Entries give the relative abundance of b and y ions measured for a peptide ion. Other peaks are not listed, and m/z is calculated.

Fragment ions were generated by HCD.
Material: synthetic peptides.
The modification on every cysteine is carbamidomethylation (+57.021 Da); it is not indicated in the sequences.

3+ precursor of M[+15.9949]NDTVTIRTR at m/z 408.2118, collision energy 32
175.119 17 y1
216.638 1 y3++
262.086 3 b2
273.180 6 y4++
276.167 6 y2
323.703 44 y5++
373.238 55 y6++
377.113 1 b3
423.761 100 y7++
432.268 2 y3
481.275 56 y8++
538.296 38 y9++
545.352 2 y4
646.399 8 y5
745.468 2 y6
846.516 1 y7

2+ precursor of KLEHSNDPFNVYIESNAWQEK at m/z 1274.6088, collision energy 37
147.113 23 y1
276.155 24 y2
404.214 42 y3
508.288 49 b4
590.293 57 y4
591.781 32 b10++
595.320 21 b5
641.315 46 b11++
661.330 23 y5
775.373 12 y6
779.388 27 b13++
824.390 100 b7
862.405 37 y7
991.448 23 y8
1068.511 20 b9
1182.554 23 b10
1267.595 14 y10
1281.622 31 b11
1444.686 20 b12

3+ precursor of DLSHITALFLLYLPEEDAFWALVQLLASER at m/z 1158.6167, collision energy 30
175.119 33 y1
391.194 40 y3
453.209 10 b4
462.231 53 y4
499.769 14 b9++
556.311 9 b10++
566.293 15 b5
575.315 27 y5
667.341 9 b6
688.399 14 y6
738.378 36 b7
816.457 41 y7
851.462 53 b8
915.526 48 y8
998.531 100 b9
1028.610 39 y9
1099.647 44 y10
1111.615 78 b10
1224.699 54 b11

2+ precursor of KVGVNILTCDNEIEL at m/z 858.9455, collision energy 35
132.102 43 y1
228.171 12 b2
261.145 27 y2
285.192 9 b3
362.739 3 b7++
374.229 10 y3
384.261 23 b4
413.263 5 b8++
493.279 6 b9++
498.303 26 b5
550.792 4 b10++
607.814 13 b11++
611.388 92 b6
672.335 76 b12++
724.472 100 b7
825.519 47 b8
985.550 15 b9
1100.577 36 b10
1214.620 25 b11
1343.662 42 b12
1456.746 2 b13

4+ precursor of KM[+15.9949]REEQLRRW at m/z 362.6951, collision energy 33
205.097 5 y1
259.153 2 y3++
315.695 5 y4++
345.666 2 b5++
361.198 7 y2
379.725 18 y5++
391.548 57 y8+++
440.559 100 y9+++
444.246 18 y6++
508.767 28 y7++
561.281 2 b4

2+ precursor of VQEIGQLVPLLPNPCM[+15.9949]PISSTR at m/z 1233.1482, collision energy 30
228.134 32 b2
357.177 51 b3
450.231 13 y4
470.261 13 b4
655.341 35 b6
660.367 28 y6
768.425 62 b7
799.905 11 y14++
867.493 42 b8
1064.486 16 y9
1275.582 92 y11
1388.666 13 y12
1598.803 100 y14